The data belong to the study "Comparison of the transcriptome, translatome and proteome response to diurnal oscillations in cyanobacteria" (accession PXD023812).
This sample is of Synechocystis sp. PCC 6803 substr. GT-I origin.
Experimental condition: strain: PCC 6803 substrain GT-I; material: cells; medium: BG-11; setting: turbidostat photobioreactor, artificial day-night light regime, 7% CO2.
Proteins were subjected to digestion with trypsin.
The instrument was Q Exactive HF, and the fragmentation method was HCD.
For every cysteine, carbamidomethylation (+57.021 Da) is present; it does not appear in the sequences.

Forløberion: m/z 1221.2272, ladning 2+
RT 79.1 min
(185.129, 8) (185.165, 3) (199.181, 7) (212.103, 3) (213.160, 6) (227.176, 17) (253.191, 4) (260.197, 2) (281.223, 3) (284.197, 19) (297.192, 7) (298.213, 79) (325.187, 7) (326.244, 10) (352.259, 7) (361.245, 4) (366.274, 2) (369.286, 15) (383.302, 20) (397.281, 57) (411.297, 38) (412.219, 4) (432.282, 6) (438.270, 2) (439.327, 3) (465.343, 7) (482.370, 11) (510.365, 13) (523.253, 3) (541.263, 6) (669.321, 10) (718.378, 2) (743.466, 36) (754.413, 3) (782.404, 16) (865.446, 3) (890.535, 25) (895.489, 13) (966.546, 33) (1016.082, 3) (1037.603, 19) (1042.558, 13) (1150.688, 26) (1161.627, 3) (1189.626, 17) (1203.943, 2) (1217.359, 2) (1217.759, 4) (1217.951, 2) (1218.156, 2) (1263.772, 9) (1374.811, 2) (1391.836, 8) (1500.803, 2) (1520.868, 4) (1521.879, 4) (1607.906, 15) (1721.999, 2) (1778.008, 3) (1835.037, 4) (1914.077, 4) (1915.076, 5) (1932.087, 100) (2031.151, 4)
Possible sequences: {"ILALVPGGISEQILFFPTIATLK": "99%"}
PTMs: none
Chemical formula: C118H193N25O30
Error: +2.2 ppm
Intensity explained: 79%
Cleavages seen: 17 of 22
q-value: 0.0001
Observed mass: 2440.440 Da
Matched peaks: int LA 185.129, int LV-CO 185.165, a2 199.181, int PGG 212.103, int LV 213.160, b2 227.176, y2 260.197, int ALV 284.197, b3 298.213, int PGGI 325.187, y3 361.245, a4 383.302, int LALV 397.281, b4 411.297, int PGGIS 412.219, y4 432.282, a5 482.370, b5 510.365, int PGGISE 541.263, y7 743.466, y8 890.535, y18²⁺ 966.546, y19²⁺ 1016.082, y9 1037.603, y10 1150.688, y11 1263.772, y12-NH3 1374.811, y12 1391.836, y13 1520.868, y13+i 1521.879, y14 1607.906, y16 1778.008, y17 1835.037, y18-H2O 1914.077, y18-H2O+i 1915.076, y18 1932.087, y19 2031.151